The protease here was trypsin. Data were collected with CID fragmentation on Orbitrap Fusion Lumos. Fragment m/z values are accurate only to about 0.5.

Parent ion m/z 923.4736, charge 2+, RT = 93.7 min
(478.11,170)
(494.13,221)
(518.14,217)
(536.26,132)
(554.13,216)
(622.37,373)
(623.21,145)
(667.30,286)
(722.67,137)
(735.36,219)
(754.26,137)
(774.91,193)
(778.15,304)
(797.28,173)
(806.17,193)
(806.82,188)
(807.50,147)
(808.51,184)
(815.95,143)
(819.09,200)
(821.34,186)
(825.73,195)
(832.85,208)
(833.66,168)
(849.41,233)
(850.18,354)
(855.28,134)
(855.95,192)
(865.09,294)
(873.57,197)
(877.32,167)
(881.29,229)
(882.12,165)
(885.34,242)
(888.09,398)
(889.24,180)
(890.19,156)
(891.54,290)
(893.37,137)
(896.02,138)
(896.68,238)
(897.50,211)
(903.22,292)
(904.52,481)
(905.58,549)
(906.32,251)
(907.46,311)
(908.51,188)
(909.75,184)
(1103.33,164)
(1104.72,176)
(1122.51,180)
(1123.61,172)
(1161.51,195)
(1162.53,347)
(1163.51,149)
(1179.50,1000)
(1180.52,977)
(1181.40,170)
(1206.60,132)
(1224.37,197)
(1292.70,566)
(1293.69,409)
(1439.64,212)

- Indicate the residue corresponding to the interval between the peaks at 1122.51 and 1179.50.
  Gap: 56.99 | Match: glycine (G) | Residue mass: 57.02

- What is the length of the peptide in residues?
  It has 17 residues.

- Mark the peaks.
  494.13 is y4; 536.26 is b5-18; 554.13 is b5; 622.37 is y5; 623.21 is y5 iso1; 667.30 is b6; 735.36 is y6; 821.34 is b8-17; 907.46 is y8; 908.51 is y8 iso1; 1122.51 is y10; 1179.50 is y11; 1206.60 is b12-18; 1224.37 is b12; 1292.70 is y12; 1293.69 is y12 iso1; 1439.64 is b14 or y13

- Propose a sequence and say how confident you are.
  MSSTFIGNTTAIQSIFK, firm

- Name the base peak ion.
  The peak at m/z 1179.50 comes from y11, that is, the last 11 residues (GNTTAIQSIFK), charge 1+.